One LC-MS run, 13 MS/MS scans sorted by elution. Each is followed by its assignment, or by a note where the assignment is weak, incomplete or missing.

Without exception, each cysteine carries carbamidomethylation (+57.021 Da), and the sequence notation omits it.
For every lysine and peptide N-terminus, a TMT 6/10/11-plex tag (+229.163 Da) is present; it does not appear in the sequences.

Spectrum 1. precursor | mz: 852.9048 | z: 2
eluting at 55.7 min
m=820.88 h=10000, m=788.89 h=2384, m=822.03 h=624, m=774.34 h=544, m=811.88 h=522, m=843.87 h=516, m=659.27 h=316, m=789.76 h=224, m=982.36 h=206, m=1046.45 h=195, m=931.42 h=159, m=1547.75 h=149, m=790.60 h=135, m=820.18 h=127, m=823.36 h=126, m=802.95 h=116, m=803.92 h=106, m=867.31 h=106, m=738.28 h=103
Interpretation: GGISDDM[+15.9949]M[+15.9949]CTK
Match probability: 0.60
Other contenders: none
Peak labels:
m/z 659.27: b5
m/z 774.34: b6
m/z 843.87: precursor-H2O++

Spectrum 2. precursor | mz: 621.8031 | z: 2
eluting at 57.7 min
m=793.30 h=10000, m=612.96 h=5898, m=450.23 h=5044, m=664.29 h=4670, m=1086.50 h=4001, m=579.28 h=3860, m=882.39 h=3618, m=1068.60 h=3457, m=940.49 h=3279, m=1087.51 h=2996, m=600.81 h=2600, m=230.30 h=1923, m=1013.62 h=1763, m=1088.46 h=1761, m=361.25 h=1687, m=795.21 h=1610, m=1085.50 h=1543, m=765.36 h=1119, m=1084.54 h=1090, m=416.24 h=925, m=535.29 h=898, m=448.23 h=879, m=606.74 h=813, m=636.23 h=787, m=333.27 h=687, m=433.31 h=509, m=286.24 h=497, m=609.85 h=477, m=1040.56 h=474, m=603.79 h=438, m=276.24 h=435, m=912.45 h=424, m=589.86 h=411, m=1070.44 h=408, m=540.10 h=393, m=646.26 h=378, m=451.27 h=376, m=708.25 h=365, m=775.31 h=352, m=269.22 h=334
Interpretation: MSSEEFQR
Match probability: 0.99
Other contenders: none
Peak labels:
m/z 450.23: y3
m/z 579.28: y4
m/z 708.25: y5
m/z 795.21: y6
m/z 882.39: y7
m/z 361.25: b1
m/z 448.23: b2
m/z 535.29: b3
m/z 664.29: b4
m/z 793.30: b5
m/z 940.49: b6
m/z 1068.60: b7
m/z 286.24: y2-NH3
m/z 646.26: b4-H2O
m/z 775.31: b5-H2O
m/z 333.27: a1
m/z 636.23: a4
m/z 765.36: a5
m/z 912.45: a6
m/z 1040.56: a7
m/z 612.96: precursor-H2O++
m/z 451.27: y3 isotope

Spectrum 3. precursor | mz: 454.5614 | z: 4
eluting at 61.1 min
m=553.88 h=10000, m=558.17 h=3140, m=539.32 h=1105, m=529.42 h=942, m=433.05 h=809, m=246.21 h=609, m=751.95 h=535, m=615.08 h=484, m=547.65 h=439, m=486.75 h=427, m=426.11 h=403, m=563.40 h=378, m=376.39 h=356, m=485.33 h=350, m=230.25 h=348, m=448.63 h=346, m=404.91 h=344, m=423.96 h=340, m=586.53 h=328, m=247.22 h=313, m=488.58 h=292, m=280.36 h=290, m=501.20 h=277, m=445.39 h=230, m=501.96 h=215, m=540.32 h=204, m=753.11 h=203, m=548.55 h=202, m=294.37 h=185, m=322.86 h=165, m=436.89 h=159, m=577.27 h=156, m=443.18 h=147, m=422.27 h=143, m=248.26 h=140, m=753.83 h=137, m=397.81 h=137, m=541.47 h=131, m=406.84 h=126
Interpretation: KGPVEIKK
Match probability: 0.90
Other contenders: none
Peak labels:
m/z 376.39: y1
m/z 488.58: y4++
m/z 586.53: y6++
m/z 615.08: y7++
m/z 485.33: b5++

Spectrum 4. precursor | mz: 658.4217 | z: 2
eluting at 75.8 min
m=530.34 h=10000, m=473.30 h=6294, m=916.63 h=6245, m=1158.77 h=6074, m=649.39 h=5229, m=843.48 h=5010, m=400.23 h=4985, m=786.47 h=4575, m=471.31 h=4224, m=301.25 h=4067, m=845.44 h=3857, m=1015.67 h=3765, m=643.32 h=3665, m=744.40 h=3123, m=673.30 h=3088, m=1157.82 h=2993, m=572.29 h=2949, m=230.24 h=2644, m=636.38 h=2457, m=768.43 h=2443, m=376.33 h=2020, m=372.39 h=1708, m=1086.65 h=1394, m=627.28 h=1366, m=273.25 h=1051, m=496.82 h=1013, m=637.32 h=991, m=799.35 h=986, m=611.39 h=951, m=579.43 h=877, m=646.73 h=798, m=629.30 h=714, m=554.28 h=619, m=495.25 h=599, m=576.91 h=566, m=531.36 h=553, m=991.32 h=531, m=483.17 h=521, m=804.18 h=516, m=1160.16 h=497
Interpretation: AVATTLGPK
Match probability: 0.99
Other contenders: none
Peak labels:
m/z 376.33: y1
m/z 473.30: y2
m/z 530.34: y3
m/z 643.32: y4
m/z 744.40: y5
m/z 845.44: y6
m/z 916.63: y7
m/z 1015.67: y8
m/z 301.25: b1
m/z 400.23: b2
m/z 471.31: b3
m/z 572.29: b4
m/z 673.30: b5
m/z 786.47: b6
m/z 843.48: b7
m/z 554.28: b4-H2O
m/z 768.43: b6-H2O
m/z 273.25: a1
m/z 372.39: a2
m/z 649.39: precursor-H2O++
m/z 531.36: y3 isotope

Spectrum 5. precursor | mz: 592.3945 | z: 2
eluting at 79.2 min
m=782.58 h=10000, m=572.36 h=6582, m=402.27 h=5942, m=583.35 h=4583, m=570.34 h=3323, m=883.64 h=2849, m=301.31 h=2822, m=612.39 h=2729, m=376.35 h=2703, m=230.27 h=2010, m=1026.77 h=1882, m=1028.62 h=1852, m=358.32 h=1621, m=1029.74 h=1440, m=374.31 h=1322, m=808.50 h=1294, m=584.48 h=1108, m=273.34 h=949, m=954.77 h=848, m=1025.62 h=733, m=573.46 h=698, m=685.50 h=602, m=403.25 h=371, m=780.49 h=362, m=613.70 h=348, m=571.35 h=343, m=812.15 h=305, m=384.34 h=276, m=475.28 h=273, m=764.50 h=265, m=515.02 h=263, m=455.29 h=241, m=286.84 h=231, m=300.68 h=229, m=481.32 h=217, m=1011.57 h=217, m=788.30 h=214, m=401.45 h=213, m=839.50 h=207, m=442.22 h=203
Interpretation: ATPLPVK
Match probability: 0.99
Other contenders: none
Peak labels:
m/z 376.35: y1
m/z 475.28: y2
m/z 572.36: y3
m/z 685.50: y4
m/z 782.58: y5
m/z 883.64: y6
m/z 442.22: y6++
m/z 301.31: b1
m/z 402.27: b2
m/z 612.39: b4
m/z 808.50: b6
m/z 358.32: y1-H2O
m/z 764.50: y5-H2O
m/z 384.34: b2-H2O
m/z 481.32: b3-H2O
m/z 273.34: a1
m/z 374.31: a2
m/z 780.49: a6
m/z 583.35: precursor-H2O++
m/z 403.25: b2 isotope
m/z 573.46: y3 isotope

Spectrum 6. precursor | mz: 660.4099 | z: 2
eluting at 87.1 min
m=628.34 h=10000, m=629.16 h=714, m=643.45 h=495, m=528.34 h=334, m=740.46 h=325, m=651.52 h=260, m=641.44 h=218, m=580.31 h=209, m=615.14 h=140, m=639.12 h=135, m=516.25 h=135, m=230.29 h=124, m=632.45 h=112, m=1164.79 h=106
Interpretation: GLQLVGM[+15.9949]K
Match probability: 0.90
Other contenders: none
Peak labels:
m/z 580.31: y3
m/z 528.34: b3
m/z 641.44: b4
m/z 740.46: b5
m/z 651.52: precursor-H2O++

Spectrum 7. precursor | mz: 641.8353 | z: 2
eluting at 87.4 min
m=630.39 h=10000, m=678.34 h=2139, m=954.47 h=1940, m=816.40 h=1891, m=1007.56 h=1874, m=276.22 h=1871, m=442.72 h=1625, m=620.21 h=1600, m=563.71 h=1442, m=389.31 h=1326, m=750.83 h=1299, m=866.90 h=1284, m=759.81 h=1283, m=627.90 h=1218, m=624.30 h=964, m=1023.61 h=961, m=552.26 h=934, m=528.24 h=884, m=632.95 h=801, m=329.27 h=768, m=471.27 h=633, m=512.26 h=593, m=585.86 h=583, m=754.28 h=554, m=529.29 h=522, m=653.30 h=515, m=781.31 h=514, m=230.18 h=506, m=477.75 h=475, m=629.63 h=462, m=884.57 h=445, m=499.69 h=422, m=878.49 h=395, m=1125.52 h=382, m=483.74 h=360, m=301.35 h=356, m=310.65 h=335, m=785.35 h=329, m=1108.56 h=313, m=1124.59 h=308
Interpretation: GIEWYETR
Match probability: 0.90
Other contenders: none
Peak labels:
m/z 276.22: y2
m/z 754.28: y5
m/z 878.49: b5
m/z 1007.56: b6
m/z 1108.56: b7
m/z 512.26: b3-NH3
m/z 632.95: precursor-H2O++

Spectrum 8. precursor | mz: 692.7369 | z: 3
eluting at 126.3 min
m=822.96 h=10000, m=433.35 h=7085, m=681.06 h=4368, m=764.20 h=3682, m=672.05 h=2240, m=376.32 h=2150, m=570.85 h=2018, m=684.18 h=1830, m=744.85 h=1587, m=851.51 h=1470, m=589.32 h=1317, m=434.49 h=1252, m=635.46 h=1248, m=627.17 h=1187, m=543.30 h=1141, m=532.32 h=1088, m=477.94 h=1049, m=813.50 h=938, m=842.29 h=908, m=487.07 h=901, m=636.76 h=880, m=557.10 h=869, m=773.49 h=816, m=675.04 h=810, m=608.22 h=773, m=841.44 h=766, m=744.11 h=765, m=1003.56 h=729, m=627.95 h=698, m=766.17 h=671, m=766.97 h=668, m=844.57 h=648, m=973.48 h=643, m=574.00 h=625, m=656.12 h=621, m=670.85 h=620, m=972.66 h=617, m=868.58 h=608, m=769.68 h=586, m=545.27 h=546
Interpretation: ALSGVTTIIEGDTGVGK
Match probability: 0.90
Other contenders: none
Peak labels:
m/z 376.32: y1
m/z 433.35: y2
m/z 532.32: y3
m/z 589.32: y4
m/z 972.66: b8
m/z 487.07: b8++
m/z 543.30: b9++
m/z 636.76: b11++
m/z 744.85: b13++
m/z 844.57: y7-H2O
m/z 973.48: y8-H2O
m/z 841.44: b7-H2O
m/z 477.94: b8-H2O++
m/z 764.20: b14-H2O++
m/z 813.50: b15-H2O++
m/z 434.49: y2 isotope

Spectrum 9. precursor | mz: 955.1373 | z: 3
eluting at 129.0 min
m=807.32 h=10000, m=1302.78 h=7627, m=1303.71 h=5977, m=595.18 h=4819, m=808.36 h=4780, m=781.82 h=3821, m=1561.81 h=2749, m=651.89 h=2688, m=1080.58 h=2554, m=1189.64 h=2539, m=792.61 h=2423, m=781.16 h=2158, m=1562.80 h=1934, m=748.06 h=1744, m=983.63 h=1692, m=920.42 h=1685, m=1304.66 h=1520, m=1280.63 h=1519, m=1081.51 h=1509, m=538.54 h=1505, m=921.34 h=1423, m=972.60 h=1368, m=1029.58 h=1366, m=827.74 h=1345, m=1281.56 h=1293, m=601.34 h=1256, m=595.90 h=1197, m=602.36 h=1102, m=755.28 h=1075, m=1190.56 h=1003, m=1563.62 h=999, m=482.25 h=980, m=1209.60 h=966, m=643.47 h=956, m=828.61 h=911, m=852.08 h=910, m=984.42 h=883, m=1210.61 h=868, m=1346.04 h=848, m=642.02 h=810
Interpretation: NSGISCNNLLPLAAECLPEENYR
Match probability: 0.90
Other contenders: none
Peak labels:
m/z 807.32: y6
m/z 920.42: y7
m/z 1080.58: y8
m/z 1209.60: y9
m/z 1280.63: y10
m/z 1561.81: y13
m/z 781.82: y13++
m/z 601.34: b4
m/z 1189.64: b9
m/z 1302.78: b10
m/z 651.89: b10++
m/z 792.61: b13++
m/z 972.60: b16++
m/z 748.06: b12-H2O++
m/z 808.36: y6 isotope
m/z 1081.51: y8 isotope
m/z 1190.56: b9 isotope
m/z 1210.61: y9 isotope
m/z 1281.56: y10 isotope
m/z 1303.71: b10 isotope
m/z 1562.80: y13 isotope

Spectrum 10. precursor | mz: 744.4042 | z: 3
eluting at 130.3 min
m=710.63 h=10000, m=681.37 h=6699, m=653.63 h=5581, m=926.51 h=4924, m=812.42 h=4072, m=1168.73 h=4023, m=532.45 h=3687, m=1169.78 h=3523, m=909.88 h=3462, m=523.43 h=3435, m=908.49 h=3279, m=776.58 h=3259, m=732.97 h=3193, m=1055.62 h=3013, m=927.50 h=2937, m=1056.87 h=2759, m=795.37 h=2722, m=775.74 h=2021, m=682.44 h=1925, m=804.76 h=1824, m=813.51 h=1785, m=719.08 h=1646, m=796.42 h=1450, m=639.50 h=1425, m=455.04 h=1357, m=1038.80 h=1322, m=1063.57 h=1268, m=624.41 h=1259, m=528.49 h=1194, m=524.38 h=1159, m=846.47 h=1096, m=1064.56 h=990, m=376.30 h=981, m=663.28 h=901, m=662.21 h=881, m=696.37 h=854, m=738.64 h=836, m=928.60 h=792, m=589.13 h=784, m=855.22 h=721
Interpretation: TTAYELFLHNMGTFK
Match probability: 0.99
Other contenders: none
Peak labels:
m/z 376.30: y1
m/z 523.43: y2
m/z 624.41: y3
m/z 681.37: y4
m/z 812.42: y5
m/z 926.51: y6
m/z 1063.57: y7
m/z 532.45: y7++
m/z 589.13: y8++
m/z 662.21: y9++
m/z 719.08: y10++
m/z 795.37: b5
m/z 908.49: b6
m/z 1055.62: b7
m/z 528.49: b7++
m/z 1168.73: b8
m/z 653.63: b9++
m/z 710.63: b10++
m/z 775.74: b11++
m/z 804.76: b12++
m/z 855.22: b13++
m/z 738.64: precursor-H2O+++
m/z 524.38: y2 isotope
m/z 682.44: y4 isotope
m/z 796.42: b5 isotope
m/z 813.51: y5 isotope
m/z 927.50: y6 isotope
m/z 1064.56: y7 isotope
m/z 1169.78: b8 isotope

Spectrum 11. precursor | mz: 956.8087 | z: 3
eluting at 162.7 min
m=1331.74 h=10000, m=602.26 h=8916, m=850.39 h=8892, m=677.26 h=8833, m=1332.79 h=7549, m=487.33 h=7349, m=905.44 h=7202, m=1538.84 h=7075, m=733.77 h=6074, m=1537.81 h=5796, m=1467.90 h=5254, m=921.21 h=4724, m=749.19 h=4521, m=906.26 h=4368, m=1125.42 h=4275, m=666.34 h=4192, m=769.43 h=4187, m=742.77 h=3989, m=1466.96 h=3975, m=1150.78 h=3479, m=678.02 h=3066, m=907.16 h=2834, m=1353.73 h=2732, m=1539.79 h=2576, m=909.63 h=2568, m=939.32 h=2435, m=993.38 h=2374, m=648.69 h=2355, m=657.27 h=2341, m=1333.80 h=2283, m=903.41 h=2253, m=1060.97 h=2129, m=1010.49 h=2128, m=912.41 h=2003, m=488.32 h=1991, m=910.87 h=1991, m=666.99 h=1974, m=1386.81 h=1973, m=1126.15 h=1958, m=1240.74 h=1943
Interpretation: VDQFDAPFFGIAPIEAATM[+15.9949]DPSQR
Match probability: 0.90
Other contenders: none
Peak labels:
m/z 487.33: y4
m/z 602.26: y5
m/z 850.39: y7
m/z 1331.74: y12
m/z 666.34: y12++
m/z 905.44: b6
m/z 1353.73: b10
m/z 1537.81: b12
m/z 769.43: b12++
m/z 939.32: b15++
m/z 1010.49: b17++
m/z 1060.97: b18++
m/z 903.41: y8-H2O
m/z 657.27: y12-H2O++
m/z 488.32: y4 isotope
m/z 906.26: b6 isotope
m/z 1332.79: y12 isotope

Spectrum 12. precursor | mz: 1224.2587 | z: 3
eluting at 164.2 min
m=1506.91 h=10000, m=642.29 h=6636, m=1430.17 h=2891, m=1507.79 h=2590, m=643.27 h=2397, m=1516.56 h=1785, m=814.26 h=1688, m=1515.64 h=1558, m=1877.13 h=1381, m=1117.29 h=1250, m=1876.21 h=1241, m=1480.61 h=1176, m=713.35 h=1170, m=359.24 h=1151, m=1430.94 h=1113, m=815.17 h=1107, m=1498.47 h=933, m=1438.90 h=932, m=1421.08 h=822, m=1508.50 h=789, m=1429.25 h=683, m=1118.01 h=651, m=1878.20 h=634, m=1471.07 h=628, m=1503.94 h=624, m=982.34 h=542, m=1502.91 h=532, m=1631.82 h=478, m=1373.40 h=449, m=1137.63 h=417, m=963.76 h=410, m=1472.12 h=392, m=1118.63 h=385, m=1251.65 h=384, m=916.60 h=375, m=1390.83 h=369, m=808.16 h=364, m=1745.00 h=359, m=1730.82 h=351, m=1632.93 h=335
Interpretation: ITDQDIQSCVIELMGSNVSTCYITAPADPSR
Match probability: 0.90
Other contenders: none
Peak labels:
m/z 359.24: y3
m/z 642.29: y6
m/z 713.35: y7
m/z 814.26: y8
m/z 1438.90: y13
m/z 963.76: y18++
m/z 1502.91: b11
m/z 1631.82: b12
m/z 1745.00: b13
m/z 1876.21: b14
m/z 1117.29: b18++
m/z 1429.25: b23++
m/z 1515.64: b25++
m/z 643.27: y6 isotope
m/z 815.17: y8 isotope
m/z 1503.94: b11 isotope
m/z 1632.93: b12 isotope
m/z 1877.13: b14 isotope

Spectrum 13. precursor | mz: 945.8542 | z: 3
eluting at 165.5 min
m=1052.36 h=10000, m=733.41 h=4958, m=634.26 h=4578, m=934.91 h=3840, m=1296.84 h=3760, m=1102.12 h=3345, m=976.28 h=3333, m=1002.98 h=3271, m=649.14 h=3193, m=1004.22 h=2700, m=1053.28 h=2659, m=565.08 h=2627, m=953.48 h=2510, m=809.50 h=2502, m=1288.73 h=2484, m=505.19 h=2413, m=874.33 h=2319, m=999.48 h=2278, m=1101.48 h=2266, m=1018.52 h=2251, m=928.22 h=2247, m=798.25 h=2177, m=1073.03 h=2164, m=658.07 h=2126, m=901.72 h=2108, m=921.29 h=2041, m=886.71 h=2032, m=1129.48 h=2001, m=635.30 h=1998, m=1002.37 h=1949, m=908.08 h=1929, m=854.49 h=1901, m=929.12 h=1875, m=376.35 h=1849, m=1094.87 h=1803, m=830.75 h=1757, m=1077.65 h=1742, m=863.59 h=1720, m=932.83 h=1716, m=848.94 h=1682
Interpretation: TALVDAASVASVMATSEAVVVEEK
Match probability: 0.90
Other contenders: none
Peak labels:
m/z 376.35: y1
m/z 505.19: y2
m/z 634.26: y3
m/z 733.41: y4
m/z 854.49: y14++
m/z 1018.52: y18++
m/z 658.07: b12++
m/z 809.50: b15++
m/z 953.48: b18++
m/z 1002.98: b19++
m/z 1052.36: b20++
m/z 1101.48: b21++
m/z 649.14: b12-H2O++
m/z 635.30: y3 isotope

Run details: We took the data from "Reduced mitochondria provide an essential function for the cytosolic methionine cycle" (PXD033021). The sample under study is from Paratrimastix pyriformis. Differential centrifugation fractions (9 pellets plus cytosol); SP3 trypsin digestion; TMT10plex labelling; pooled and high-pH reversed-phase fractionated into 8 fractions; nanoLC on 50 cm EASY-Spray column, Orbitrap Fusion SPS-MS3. Recorded for this sample: material: cells; tmt channels: differential centrifugation subcellular fractions (LOPIT). Digestion: trypsin. Instrument and fragmentation method: Orbitrap Fusion, CID. Low-resolution MS/MS; allow 0.5 m/z on fragment masses.